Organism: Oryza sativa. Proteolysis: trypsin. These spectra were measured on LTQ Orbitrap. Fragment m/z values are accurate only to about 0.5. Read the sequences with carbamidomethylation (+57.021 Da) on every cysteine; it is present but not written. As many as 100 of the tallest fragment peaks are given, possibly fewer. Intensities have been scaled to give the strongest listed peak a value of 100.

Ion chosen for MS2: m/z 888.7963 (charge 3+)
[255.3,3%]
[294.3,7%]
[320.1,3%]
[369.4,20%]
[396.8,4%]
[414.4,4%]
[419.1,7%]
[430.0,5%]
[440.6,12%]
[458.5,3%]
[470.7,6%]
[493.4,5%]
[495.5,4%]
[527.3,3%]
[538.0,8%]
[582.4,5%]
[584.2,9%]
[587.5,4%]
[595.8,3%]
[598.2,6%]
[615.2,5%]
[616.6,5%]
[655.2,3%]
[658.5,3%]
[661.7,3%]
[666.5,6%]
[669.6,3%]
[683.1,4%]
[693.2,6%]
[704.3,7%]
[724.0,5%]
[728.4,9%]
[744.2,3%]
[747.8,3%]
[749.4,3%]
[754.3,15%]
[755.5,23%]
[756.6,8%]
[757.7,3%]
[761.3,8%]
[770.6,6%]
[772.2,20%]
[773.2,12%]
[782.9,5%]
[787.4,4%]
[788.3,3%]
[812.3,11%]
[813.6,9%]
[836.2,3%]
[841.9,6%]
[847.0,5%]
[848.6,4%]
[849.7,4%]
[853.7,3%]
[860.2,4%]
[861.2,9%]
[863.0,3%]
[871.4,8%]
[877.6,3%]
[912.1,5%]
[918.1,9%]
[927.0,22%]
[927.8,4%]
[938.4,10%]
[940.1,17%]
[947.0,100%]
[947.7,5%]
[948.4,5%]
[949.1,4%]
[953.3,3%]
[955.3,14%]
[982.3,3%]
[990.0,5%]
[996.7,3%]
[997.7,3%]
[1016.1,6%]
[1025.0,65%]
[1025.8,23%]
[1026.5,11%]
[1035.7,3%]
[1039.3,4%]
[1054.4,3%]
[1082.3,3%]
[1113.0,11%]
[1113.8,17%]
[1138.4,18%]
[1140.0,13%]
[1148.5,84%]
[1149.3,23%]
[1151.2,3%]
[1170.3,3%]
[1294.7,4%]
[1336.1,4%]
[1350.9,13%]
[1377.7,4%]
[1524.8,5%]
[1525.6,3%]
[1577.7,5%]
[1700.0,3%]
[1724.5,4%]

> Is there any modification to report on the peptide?
No, none to report.

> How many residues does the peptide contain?
Peptide length = 26 residues.

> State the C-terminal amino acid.
Arginine, R.

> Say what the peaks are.
- 947.0: y18(2+)
- 1148.5: b23(2+)
- 1025.0: y20(2+)
- 755.5: y7
- 927.0: b18(2+)
- 369.4: y3
- 772.2: b8
- 1138.4: y22(2+)
- 754.3: b8-H2O
- 955.3: b19(2+)
- 1140.0: b23-H2O(2+) or b23-NH3(2+)
- 773.2: b8 isotope
- 1113.0: b22(2+)
- 812.3: y8
- 938.4: y18-NH3(2+) or y18-H2O(2+)
- 918.1: b18-H2O(2+)
- 813.6: y15(2+)
- 756.6: y7 isotope
- 841.9: y16(2+)
- 587.5: y5
- 1377.7: b14
- 658.5: y6
- 996.7: y19(2+)
- 863.0: b17(2+)

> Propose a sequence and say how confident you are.
ASACLLGVPLGHNSSFLQGPAFAPPR (confidence 99%)

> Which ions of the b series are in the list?
b8, b14, b17, b18, b19, b22 and b23.